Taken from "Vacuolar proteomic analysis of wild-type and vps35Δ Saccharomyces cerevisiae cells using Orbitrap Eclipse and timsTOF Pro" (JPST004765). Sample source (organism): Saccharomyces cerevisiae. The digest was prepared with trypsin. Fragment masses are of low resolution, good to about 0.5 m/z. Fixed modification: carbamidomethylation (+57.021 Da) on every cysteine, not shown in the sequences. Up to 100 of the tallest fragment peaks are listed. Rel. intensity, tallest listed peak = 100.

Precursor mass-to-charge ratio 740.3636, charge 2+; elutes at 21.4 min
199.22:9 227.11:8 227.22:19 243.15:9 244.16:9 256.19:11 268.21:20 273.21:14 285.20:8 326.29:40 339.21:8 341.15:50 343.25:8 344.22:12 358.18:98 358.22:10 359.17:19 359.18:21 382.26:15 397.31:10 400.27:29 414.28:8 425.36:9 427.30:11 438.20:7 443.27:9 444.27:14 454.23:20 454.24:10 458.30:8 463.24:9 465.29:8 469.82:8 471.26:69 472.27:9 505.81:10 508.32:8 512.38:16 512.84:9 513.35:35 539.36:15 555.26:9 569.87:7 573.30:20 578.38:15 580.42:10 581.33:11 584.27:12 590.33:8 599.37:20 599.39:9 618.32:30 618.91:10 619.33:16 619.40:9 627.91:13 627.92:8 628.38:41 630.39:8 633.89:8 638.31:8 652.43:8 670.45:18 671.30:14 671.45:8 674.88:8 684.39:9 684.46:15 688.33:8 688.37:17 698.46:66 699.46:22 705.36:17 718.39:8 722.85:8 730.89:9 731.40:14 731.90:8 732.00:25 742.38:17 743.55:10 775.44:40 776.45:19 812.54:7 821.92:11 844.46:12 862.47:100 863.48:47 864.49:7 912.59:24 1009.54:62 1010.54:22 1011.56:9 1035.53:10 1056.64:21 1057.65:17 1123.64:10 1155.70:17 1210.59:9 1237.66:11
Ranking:
* NQDLFSFDLQPR (confidence 0.99)
Precursor mass error: -1.9 ppm; Intensity explained: 45%; Cleavages seen: 8 of 11; Protein: Vacuolar protein sorting-associated protein 45 (VPS45, P38932); Position in protein: 143-154; Species: Saccharomyces cerevisiae; Order taken from the database: N1-Q2, Q10-R12
Fragment matches:
400.27,y3
513.35,y4
628.38,y5
775.44,y6
862.47,y7
1009.54,y8
1237.66,y10
243.15,b2
358.18,b3
471.26,b4
618.32,b5
705.36,b6
382.26,y3-H2O
844.46,y7-H2O
341.15,b3-NH3
454.23,b4-NH3
688.37,b6-NH3
443.27,a4
590.33,a5
731.40,parent-H2O^2+
472.27,b4 iso1
776.45,y6 iso1
863.48,y7 iso1
1010.54,y8 iso1